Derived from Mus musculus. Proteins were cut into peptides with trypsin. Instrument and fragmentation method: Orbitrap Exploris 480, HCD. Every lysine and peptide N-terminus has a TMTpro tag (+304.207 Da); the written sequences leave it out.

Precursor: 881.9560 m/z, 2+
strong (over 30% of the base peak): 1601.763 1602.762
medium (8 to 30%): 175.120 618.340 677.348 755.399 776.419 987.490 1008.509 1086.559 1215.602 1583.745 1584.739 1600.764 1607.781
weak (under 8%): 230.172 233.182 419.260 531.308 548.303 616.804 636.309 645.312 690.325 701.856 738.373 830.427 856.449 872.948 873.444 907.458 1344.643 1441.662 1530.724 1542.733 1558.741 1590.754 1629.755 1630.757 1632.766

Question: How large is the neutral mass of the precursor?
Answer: 1761.897 Da, found by subtracting 1.00728 from the m/z and multiplying the difference by 2.

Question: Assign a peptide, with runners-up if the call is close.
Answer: NEEVMTHSGLWR
Probability: 99%
Could also be: none in contention

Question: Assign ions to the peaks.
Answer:
y1 175.120
b3 677.348
y9 1086.559
y10 1215.602
b4 776.419
y8 987.490
y6 755.399
y5 618.340
b6 1008.509
b5 907.458
precursor-17^2+ 873.444
b9-18^2+ 636.309
y7 856.449
b10^2+ 701.856
y6-17 738.373
y4 531.308
b9^2+ 645.312
b2 548.303
b1 419.260
y11 1344.643
b8^2+ 616.804
precursor-18^2+ 872.948

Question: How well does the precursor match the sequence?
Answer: The deviation from the calculated m/z of 881.9469 is +10.3 ppm.

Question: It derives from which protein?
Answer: Voltage-dependent calcium channel gamma-2 subunit (Cacng2, O88602), residues 54 to 65; number of other genes with the same peptide: 1.

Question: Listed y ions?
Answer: y1, y4, y5, y6, y7, y8, y9, y10 and y11.